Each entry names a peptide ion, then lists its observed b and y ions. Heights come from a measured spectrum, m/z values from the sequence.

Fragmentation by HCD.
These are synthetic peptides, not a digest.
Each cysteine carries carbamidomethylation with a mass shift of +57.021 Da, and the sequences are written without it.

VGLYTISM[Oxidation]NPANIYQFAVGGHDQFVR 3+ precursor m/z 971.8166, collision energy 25
(175.119 40) "y1+"
(270.181 60) "b3+"
(433.245 20) "b4+"
(534.292 20) "b5+"
(858.422 20) "y7+"
(915.443 100) "y8+"
(959.982 100) "y17++"
(1014.512 40) "y9+"
(1017.003 60) "y18++"
(1085.549 20) "y10+"
(1090.521 20) "y19++"
(1134.037 100) "y20++"
(1190.579 40) "y21++"
(1232.617 40) "y11+"
(1241.103 40) "y22++"

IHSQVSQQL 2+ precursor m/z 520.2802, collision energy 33
(132.102 36) "y1+"
(251.150 67) "b2+"
(260.160 25) "y2+"
(283.158 5) "b5++"
(326.674 14) "b6++"
(338.182 20) "b3+"
(388.219 1) "y3+"
(390.704 10) "b7++"
(454.733 34) "b8++"
(463.738 37) "y8++"
(466.241 67) "b4+"
(475.251 2) "y4+"
(565.309 100) "b5+"
(652.341 33) "b6+"
(780.400 29) "b7+"
(908.458 16) "b8+"
(926.469 1) "y8+"

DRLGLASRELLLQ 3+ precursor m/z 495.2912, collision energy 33
(147.076 67) "y1+"
(260.160 13) "y2+"
(272.135 2) "b2+"
(435.251 2) "b8++"
(442.241 2) "b4+"
(499.773 14) "b9++"
(556.315 36) "b10++"
(612.857 100) "b11++"
(669.399 57) "b12++"

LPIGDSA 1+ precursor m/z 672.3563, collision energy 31
(211.144 68) "b2+"
(324.228 23) "b3+"
(381.250 12) "b4+"
(462.219 13) "y5+"
(496.277 22) "b5+"
(559.272 100) "y6+"

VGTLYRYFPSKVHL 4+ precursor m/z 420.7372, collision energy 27
(132.102 19) "y1+"
(157.097 14) "b2+"
(258.145 1) "b3+"
(269.161 53) "y2+"
(340.708 57) "y6++"
(368.229 14) "y3+"
(414.242 6) "y7++"
(437.240 58) "y10+++"
(438.240 7) "b11+++"
(471.263 1) "b12+++"
(474.935 20) "y11+++"
(496.324 9) "y4+"
(508.617 30) "y12+++"
(516.949 2) "b13+++"
(527.624 80) "y13+++"
(534.292 1) "b5+"
(573.825 11) "y9++"
(583.356 28) "y5+"
(655.356 78) "y10++"
(656.856 6) "b11++"
(680.409 100) "y6+"
(711.898 81) "y11++"
(762.422 2) "y12++"
(827.477 3) "y7+"

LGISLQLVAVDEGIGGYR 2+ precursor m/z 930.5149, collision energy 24
(175.119 6) "y1+"
(371.229 14) "b4+"
(395.204 5) "y3+"
(452.225 10) "y4+"
(484.313 6) "b5+"
(612.372 19) "b6+"
(622.331 10) "y6+"
(725.456 13) "b7+"
(745.404 5) "y14++"
(751.373 12) "y7+"
(824.524 19) "b8+"
(845.462 19) "y16++"
(866.400 38) "y8+"
(873.973 6) "y17++"
(895.561 6) "b9+"
(965.469 27) "y9+"
(994.630 6) "b10+"
(1036.506 100) "y10+"
(1135.574 73) "y11+"
(1248.658 50) "y12+"
(1376.717 50) "y13+"
(1408.805 6) "b14+"
(1489.801 10) "y14+"
(1576.833 9) "y15+"

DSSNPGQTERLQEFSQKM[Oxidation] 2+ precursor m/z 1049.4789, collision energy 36
(166.053 18) "y1+"
(203.066 36) "b2+"
(290.098 6) "b3+"
(294.148 100) "y2+"
(404.141 16) "b4+"
(422.207 10) "y3+"
(501.194 4) "b5+"
(509.239 29) "y4+"
(558.215 5) "b6+"
(656.307 16) "y5+"
(657.308 4) "b12++"
(686.274 6) "b7+"
(721.829 5) "b13++"
(770.875 3) "y12++"
(785.350 6) "y6+"
(795.363 3) "b14++"
(847.912 52) "y14++"
(904.933 5) "y15++"
(913.408 3) "y7+"
(948.449 4) "y16++"
(966.956 4) "b17++"
(991.965 9) "y17++"
(1072.465 9) "b10+"
(1182.594 3) "y9+"
(1185.549 6) "b11+"
(1311.636 3) "y10+"
(1313.608 13) "b12+"
(1412.684 5) "y11+"
(1442.651 16) "b13+"
(1589.719 4) "b14+"

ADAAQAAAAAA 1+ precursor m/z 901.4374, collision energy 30
(258.108 49) "b3+"
(329.146 61) "b4+"
(457.204 48) "b5+"
(528.241 81) "b6+"
(599.278 100) "b7+"
(670.315 86) "b8+"
(741.353 64) "b9+"

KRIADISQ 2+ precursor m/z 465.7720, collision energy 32
(147.076 60) "y1+"
(234.108 43) "y2+"
(285.203 3) "b2+"
(292.679 13) "b5++"
(349.221 3) "b6++"
(392.737 6) "b7++"
(469.325 6) "b4+"
(584.352 100) "b5+"
(697.436 35) "b6+"
(784.468 28) "b7+"

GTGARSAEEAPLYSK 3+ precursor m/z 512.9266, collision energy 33
(147.113 17) "y1+"
(159.076 29) "b2+"
(234.145 36) "y2+"
(304.176 54) "y5++"
(339.695 4) "y6++"
(365.678 3) "b8++"
(397.208 47) "y3+"
(430.199 3) "b9++"
(443.236 9) "b5+"
(510.292 19) "y4+"
(530.268 2) "b6+"
(601.305 11) "b7+"
(607.345 93) "y5+"
(625.822 3) "y11++"
(652.318 1) "b13++"
(661.341 9) "y12++"
(678.382 21) "y6+"
(689.852 100) "y13++"
(730.348 26) "b8+"
(740.376 1) "y14++"
(807.425 12) "y7+"
(859.390 39) "b9+"
(930.428 13) "b10+"
(936.467 3) "y8+"
(1007.504 1) "y9+"
(1094.536 2) "y10+"

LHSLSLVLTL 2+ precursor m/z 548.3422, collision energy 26
(132.102 25) "y1+"
(233.150 80) "y2+"
(346.234 10) "y3+"
(375.729 12) "b7++"
(432.271 16) "b8++"
(482.795 24) "b9++"
(651.382 22) "b6+"
(750.451 100) "b7+"
(845.534 11) "y8+"
(863.535 67) "b8+"
(964.583 19) "b9+"
(982.593 9) "y9+"

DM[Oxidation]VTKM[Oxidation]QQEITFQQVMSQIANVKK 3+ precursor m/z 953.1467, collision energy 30
(147.113 32) "y1+"
(263.070 64) "b2+"
(275.208 36) "y2+"
(362.138 32) "b3+"
(374.276 14) "y3+"
(463.186 32) "b4+"
(488.319 32) "y4+"
(497.720 9) "b8++"
(559.356 45) "y5+"
(562.242 73) "b9++"
(618.784 9) "b10++"
(623.353 5) "y11++"
(669.307 36) "b11++"
(672.440 23) "y6+"
(760.916 14) "y13++"
(800.499 18) "y7+"
(806.871 9) "b13++"
(811.440 14) "y14++"
(866.375 9) "b7+"
(870.900 18) "b14++"
(887.531 68) "y8+"
(920.434 14) "b15++"
(994.433 14) "b8+"
(1018.571 100) "y9+"
(1117.640 59) "y10+"
(1123.476 27) "b9+"
(1236.560 23) "b10+"
(1245.698 36) "y11+"
(1373.757 14) "y12+"

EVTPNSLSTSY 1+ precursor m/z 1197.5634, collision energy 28
(269.113 3) "y2+"
(330.166 4) "b3+"
(370.161 2) "y3+"
(457.193 2) "y4+"
(541.262 12) "b5+"
(570.277 3) "y5+"
(628.294 11) "b6+"
(657.309 5) "y6+"
(741.378 28) "b7+"
(771.352 2) "y7+"
(828.410 11) "b8+"
(868.405 100) "y8+"
(929.457 6) "b9+"
(969.452 27) "y9+"
(1016.490 7) "b10+"

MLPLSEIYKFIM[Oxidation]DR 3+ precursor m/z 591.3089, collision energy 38
(175.119 67) "y1+"
(245.132 45) "b2+"
(275.636 1) "y4++"
(290.146 12) "y2+"
(342.185 2) "b3+"
(349.171 2) "y5++"
(413.218 16) "y6++"
(437.181 27) "y3+"
(494.750 20) "y7++"
(542.301 2) "b5+"
(550.265 45) "y4+"
(551.292 24) "y8++"
(615.813 9) "y9++"
(659.329 68) "y10++"
(697.334 100) "y5+"
(715.871 37) "y11++"
(764.397 32) "y12++"
(825.429 54) "y6+"
(988.492 63) "y7+"
(1101.576 18) "y8+"
(1230.619 7) "y9+"
(1317.651 15) "y10+"
(1430.735 2) "y11+"